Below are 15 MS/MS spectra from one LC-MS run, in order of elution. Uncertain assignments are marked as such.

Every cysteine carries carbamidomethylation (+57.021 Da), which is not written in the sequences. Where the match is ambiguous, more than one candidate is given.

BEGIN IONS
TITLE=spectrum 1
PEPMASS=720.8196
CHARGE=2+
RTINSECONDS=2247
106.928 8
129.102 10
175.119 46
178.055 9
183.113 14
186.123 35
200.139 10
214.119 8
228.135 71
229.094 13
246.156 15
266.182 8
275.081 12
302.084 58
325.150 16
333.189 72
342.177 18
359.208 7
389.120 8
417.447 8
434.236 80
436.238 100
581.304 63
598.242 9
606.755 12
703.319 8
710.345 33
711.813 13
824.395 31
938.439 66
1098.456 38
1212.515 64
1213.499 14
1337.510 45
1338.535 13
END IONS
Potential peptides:
1) INNCNNEFTSAR at M+1 - very high, 99%
Peak annotations: {"y1": 175.119, "a2": 200.139, "b2": 228.135, "int(NN)": 229.094, "y2": 246.156, "int(NC)": 275.081, "b3-NH3": 325.150, "y3": 333.189, "b3": 342.177, "y4": 434.236, "y5": 581.304, "b5-H2O": 598.242, "y10(2+)": 606.755, "y6": 710.345, "p-NH3(2+)": 711.813, "y7": 824.395, "y8": 938.439, "y9": 1098.456, "y10": 1212.515}

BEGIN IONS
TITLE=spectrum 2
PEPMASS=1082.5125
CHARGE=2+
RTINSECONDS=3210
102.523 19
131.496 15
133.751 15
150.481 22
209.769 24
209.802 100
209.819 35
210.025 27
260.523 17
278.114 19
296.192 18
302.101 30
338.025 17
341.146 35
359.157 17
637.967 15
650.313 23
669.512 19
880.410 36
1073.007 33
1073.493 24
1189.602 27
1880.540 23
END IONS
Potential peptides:
1) ETQVDAENSPVITEKDMEK at M+1 - low, 60%
2) something unlisted - low, 40%
Peak annotations: {"b3-H2O": 341.146, "b3": 359.157, "y5": 650.313, "y7": 880.410, "p-H2O(2+)": 1073.007, "p-NH3(2+)": 1073.493, "y10": 1189.602}

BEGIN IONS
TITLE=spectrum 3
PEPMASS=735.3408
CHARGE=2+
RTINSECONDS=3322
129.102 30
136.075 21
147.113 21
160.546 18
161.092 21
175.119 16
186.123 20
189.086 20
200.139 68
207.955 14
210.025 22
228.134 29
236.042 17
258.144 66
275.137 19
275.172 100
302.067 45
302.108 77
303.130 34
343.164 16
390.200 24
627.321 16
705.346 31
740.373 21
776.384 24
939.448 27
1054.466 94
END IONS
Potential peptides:
1) TSNLDYADLSN[+0.9840]QK - very high, 99%
Peak annotations: {"y1-H2O": 129.102, "imm. Y": 136.075, "y1": 147.113, "a2": 161.092, "b2": 189.086, "int(NL-CO)": 200.139, "int(NL)": 228.134, "y2-NH3": 258.144, "a3": 275.137, "y2": 275.172, "b3": 303.130, "int(NLD)": 343.164, "y3": 390.200, "y6": 705.346, "y7": 776.384, "y8": 939.448, "y9": 1054.466}

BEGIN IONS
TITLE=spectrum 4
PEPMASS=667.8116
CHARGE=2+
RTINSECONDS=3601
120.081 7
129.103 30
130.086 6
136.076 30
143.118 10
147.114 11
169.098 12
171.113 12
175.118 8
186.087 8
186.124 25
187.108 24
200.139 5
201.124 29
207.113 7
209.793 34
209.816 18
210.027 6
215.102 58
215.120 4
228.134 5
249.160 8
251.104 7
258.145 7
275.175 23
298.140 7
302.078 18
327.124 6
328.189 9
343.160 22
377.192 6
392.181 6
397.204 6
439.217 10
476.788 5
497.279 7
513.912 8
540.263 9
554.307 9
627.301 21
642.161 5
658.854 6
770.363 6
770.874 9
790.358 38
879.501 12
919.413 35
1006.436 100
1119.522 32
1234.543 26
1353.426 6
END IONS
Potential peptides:
1) VDISEYSTYEK at M+1 - very high, 99%
Peak annotations: {"y1-H2O": 129.103, "y1-NH3": 130.086, "imm. Y": 136.076, "y1": 147.114, "a2": 187.108, "int(IS)": 201.124, "b2": 215.102, "int(YS)": 251.104, "y2-H2O": 258.145, "b3": 328.189, "b4-H2O": 397.204, "y3": 439.217, "y4": 540.263, "y5": 627.301, "y6": 790.358, "y7": 919.413, "y8": 1006.436, "y9": 1119.522, "y10": 1234.543}

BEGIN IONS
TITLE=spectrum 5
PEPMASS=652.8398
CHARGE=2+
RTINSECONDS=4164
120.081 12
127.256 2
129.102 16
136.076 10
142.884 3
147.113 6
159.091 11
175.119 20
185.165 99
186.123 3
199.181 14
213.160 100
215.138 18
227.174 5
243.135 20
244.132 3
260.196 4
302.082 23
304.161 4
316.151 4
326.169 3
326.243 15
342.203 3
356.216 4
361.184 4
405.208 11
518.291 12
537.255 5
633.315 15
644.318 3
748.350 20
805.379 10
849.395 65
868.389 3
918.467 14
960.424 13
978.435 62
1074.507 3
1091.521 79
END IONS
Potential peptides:
1) VLLETDDLTER at M+1 - very high, 99%
Peak annotations: {"y1": 175.119, "a2": 185.165, "int(LL-CO)": 199.181, "b2": 213.160, "int(LT)": 215.138, "int(LL)": 227.174, "int(LE)": 243.135, "y2": 304.161, "b3": 326.243, "int(LLE)": 356.216, "y3": 405.208, "y4": 518.291, "y9-H2O(2+)": 537.255, "y5": 633.315, "y6": 748.350, "y7": 849.395, "y8-H2O": 960.424, "y8": 978.435, "y9": 1091.521}

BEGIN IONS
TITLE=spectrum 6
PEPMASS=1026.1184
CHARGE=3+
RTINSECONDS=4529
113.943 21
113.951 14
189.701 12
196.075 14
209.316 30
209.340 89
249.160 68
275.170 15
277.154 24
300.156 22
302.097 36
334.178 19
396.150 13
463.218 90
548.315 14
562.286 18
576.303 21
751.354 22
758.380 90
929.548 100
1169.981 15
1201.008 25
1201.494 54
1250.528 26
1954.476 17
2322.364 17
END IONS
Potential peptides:
1) IYGEIVGYGSTCDAFHM[+15.9949]TSPDPTGEGAAR at M+1 - low, 60%
2) something unlisted - low, 40%
Peak annotations: {"a2": 249.160, "b2": 277.154, "int(GEI)": 300.156, "b3": 334.178, "b4": 463.218, "b5": 576.303, "y8": 758.380, "y23(2+)": 1201.008, "y24(2+)": 1250.528}

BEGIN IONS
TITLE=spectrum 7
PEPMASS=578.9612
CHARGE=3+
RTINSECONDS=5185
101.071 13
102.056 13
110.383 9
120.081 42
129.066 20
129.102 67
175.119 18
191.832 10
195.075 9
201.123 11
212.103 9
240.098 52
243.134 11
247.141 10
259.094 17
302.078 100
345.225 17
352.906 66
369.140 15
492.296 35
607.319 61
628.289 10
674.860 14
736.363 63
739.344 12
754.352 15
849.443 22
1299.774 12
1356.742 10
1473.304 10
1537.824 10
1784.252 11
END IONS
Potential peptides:
1) QQEEIEKLEDFVAR at M+1 - very high, 99%
Peak annotations: {"a1": 101.071, "imm. E": 102.056, "imm. F": 120.081, "y1": 175.119, "b2-NH3": 240.098, "int(EI)": 243.134, "int(EE)": 259.094, "y3": 345.225, "b3-NH3": 369.140, "y4": 492.296, "y5": 607.319, "b5": 628.289, "y11(2+)": 674.860, "y6": 736.363, "y7": 849.443}

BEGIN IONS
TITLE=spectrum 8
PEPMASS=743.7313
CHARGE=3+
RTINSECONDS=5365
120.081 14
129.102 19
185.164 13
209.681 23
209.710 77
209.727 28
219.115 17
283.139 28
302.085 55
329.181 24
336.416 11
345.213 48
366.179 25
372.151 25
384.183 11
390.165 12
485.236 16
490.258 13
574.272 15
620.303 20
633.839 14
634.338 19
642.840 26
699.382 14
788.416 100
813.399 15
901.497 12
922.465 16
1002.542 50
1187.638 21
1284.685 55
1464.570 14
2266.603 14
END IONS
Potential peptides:
1) SSNTLGSAILPGQTLTINDPTK at M+1 - high, 90%
Peak annotations: {"y1-H2O": 129.102, "int(PGQ)": 283.139, "int(NTL)": 329.181, "y3": 345.213, "b4-H2O": 372.151, "b4": 390.165, "b5-H2O": 485.236, "y12-H2O(2+)": 633.839, "y12-NH3(2+)": 634.338, "y12(2+)": 642.840, "y13(2+)": 699.382, "y7": 788.416, "b9-H2O": 813.399, "y8": 901.497, "y9": 1002.542, "y11": 1187.638, "y12": 1284.685}

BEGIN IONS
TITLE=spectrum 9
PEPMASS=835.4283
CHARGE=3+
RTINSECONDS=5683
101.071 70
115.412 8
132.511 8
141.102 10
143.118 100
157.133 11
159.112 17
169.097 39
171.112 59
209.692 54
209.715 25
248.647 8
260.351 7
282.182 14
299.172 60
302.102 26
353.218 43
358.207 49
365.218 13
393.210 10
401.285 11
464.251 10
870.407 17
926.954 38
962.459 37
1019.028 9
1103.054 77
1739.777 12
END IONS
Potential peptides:
1) GIQPAIAIGDFDSSTKEEQDLIR at M+1 - high, 90%
Peak annotations: {"imm. Q": 101.071, "int(PA-CO)": 141.102, "a2": 143.118, "int(PA)": 169.097, "b2": 171.112, "int(PAI)": 282.182, "b3": 299.172, "int(PAIA)": 353.218, "y3": 401.285, "y15(2+)": 870.407, "y16(2+)": 926.954, "y17(2+)": 962.459, "y18(2+)": 1019.028, "y20(2+)": 1103.054, "y15": 1739.777}

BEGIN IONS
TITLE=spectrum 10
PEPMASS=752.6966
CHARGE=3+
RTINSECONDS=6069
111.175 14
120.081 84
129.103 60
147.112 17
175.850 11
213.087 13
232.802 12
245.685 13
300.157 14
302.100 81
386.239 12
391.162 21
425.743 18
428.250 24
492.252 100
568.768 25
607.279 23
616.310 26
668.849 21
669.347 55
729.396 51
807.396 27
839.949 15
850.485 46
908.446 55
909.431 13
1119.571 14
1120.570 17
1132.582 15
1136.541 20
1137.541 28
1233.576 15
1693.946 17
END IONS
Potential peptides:
1) GKDIAMIFQDPMTSLDPTM[+15.9949]K at M+1 - high, 90%
Peak annotations: {"imm. F": 120.081, "y1-H2O": 129.103, "y1": 147.112, "int(DP)": 213.087, "int(DIA)": 300.157, "int(FQD)": 391.162, "y4-CH4SO": 428.250, "y4": 492.252, "y10(2+)": 568.768, "y5": 607.279, "b6": 616.310, "b7": 729.396, "y7": 807.396, "y8": 908.446, "b10": 1119.571, "b10 13C": 1120.570, "y10": 1136.541, "y10 13C": 1137.541, "y11-H2O": 1233.576}

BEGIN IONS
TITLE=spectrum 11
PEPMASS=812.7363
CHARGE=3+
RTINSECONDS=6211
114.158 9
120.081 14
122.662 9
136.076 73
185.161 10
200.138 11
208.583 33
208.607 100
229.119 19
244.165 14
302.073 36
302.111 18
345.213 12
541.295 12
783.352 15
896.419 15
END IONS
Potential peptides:
1) M[+15.9949]QHIDAALYYQDAIDNLVTPK at M+1 - low, 60%
2) something unlisted - low, 40%
Peak annotations: {"imm. Y": 136.076, "y2": 244.165, "y3": 345.213, "b7": 783.352, "b8": 896.419}

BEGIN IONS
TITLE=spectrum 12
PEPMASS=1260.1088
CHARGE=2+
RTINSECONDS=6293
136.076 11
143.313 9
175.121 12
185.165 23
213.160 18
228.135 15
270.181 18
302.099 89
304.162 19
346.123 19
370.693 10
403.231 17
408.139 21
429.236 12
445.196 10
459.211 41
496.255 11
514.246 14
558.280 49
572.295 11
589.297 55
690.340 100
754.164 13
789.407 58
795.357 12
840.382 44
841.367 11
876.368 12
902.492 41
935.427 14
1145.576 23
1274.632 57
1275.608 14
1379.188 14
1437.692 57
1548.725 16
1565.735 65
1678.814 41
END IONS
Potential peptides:
1) GIVYDEYIQYENEIVTGEVER at M+1 - very high, 99%
Peak annotations: {"imm. Y": 136.076, "y1": 175.121, "int(IV-CO)": 185.165, "int(IV)": 213.160, "b3": 270.181, "y2": 304.162, "y3": 403.231, "int(YDE)": 408.139, "y5": 589.297, "y6": 690.340, "y7": 789.407, "b7": 840.382, "y8": 902.492, "y10": 1145.576, "y11": 1274.632, "y12": 1437.692, "y13-NH3": 1548.725, "y13": 1565.735, "y14": 1678.814}

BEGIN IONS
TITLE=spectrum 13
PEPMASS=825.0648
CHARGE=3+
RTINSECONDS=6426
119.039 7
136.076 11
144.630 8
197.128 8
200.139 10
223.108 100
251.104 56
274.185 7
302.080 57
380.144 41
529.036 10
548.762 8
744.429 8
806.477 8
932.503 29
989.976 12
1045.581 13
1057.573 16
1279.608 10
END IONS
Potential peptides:
1) SYELENFEADDIIGTLADKAEK at M+2 - low, 60%
2) something unlisted - low, 40%
Peak annotations: {"imm. Y": 136.076, "int(KA)": 200.139, "a2": 223.108, "b2": 251.104, "b3": 380.144, "y9": 932.503, "y18(2+)": 989.976, "y10": 1045.581}

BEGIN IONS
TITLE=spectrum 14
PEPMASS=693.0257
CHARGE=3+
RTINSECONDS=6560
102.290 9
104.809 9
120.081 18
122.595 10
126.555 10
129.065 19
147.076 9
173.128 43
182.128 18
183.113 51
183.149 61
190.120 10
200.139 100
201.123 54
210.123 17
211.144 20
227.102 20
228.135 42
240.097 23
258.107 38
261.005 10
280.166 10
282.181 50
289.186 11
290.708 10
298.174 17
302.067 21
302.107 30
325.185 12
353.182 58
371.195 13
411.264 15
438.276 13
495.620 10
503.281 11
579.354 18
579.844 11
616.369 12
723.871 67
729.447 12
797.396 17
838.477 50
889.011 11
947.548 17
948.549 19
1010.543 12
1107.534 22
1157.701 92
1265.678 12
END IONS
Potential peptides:
1) EQLIFPEIDFDDVNKVR - high, 85%
2) something unlisted - very low, 15%
Peak annotations: {"imm. F": 120.081, "b2-H2O": 240.097, "b2": 258.107, "b3-H2O": 353.182, "b3": 371.195, "y12(2+)": 723.871, "y13(2+)": 797.396, "y9": 1107.534}

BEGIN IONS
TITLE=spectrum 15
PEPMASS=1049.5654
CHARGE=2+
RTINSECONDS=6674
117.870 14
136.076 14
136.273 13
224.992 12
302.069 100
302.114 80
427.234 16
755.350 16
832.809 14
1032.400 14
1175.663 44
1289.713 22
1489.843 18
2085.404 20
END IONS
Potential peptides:
1) MIYTVTVNPSIDYIVQLK at M+1 - low, 60%
2) something unlisted - low, 40%
Peak annotations: {"imm. Y": 136.076, "y10": 1175.663, "y11": 1289.713, "y13": 1489.843}

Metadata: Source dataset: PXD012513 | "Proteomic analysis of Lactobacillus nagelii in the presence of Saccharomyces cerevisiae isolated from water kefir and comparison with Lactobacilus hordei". Cultures TCA-precipitated, acetone washed, urea lysis with glass-bead disruption, DTT reduction, chloroacetamide alkylation, trypsin digestion, C18 desalting; nanoLC C18 120 min gradient on Q Exactive HF, data-dependent HCD, label-free. The sample was digested using trypsin. The mass spectrometer used was Q Exactive HF, with HCD as the fragmentation method.